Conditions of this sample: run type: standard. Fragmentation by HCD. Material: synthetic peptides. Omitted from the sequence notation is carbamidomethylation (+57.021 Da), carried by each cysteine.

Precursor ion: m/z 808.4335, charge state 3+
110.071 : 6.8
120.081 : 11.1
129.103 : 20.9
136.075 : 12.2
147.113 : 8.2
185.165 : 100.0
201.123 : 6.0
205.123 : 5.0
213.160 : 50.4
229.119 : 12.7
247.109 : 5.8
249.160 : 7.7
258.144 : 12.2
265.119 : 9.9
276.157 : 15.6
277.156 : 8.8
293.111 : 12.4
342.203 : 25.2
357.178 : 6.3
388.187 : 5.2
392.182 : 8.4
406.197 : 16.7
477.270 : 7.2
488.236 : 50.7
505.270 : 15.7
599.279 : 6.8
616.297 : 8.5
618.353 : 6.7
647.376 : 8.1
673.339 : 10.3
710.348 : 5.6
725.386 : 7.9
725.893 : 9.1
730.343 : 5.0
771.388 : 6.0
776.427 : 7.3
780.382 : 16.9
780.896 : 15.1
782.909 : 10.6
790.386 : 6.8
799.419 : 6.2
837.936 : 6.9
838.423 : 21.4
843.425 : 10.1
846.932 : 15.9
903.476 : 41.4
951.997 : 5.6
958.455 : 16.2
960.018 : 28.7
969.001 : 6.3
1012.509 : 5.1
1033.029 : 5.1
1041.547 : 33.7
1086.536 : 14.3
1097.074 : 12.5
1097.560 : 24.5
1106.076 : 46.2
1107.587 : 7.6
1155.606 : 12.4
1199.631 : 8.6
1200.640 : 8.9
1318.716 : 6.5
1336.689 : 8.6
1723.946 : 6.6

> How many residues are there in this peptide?
20 residues long.

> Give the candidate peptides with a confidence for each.
* IVEYLIQDLHLKDLNQPDEK (almost certain, 99%)

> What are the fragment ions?
110.071 [H immonium], 129.103 [y1-H2O+], 136.075 [Y immonium], 147.113 [y1+], 185.165 [a2+], 201.123 [int VE-CO], 213.160 [b2+], 229.119 [int VE], 249.160 [int YL-CO], 258.144 [y2-H2O+], 265.119 [int EY-CO], 276.157 [y2+], 277.156 [int YL], 293.111 [int EY], 342.203 [b3+], 357.178 [int IQD], 388.187 [int EYL-H2O], 392.182 [int VEY], 406.197 [int EYL], 477.270 [a4+], 488.236 [y4+], 505.270 [b4+], 599.279 [y5-NH3+], 616.297 [y5+], 618.353 [b5+], 725.386 [y12++], 725.893 [y12++ isotope], 730.343 [y6+], 782.909 [y13++], 837.936 [y14-H2O++], 838.423 [y14-NH3++], 843.425 [y7+], 846.932 [y14++], 903.476 [y15++], 958.455 [y8+], 960.018 [y16++], 1033.029 [y17-NH3++], 1041.547 [y17++], 1086.536 [y9+], 1097.074 [y18-H2O++], 1097.560 [y18-NH3++], 1106.076 [y18++], 1155.606 [y19++], 1199.631 [y10+], 1200.640 [y10+ isotope], 1336.689 [y11+]

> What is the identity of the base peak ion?
At m/z 185.165: a2+, corresponding to the first 2 residues (IV), charge 1+, minus CO.

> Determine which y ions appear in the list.
y1, y2, y4, y5, y6, y7, y8, y9, y10, y11, y12, y13, y14, y15, y16, y17, y18 and y19.

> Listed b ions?
b2, b3, b4 and b5.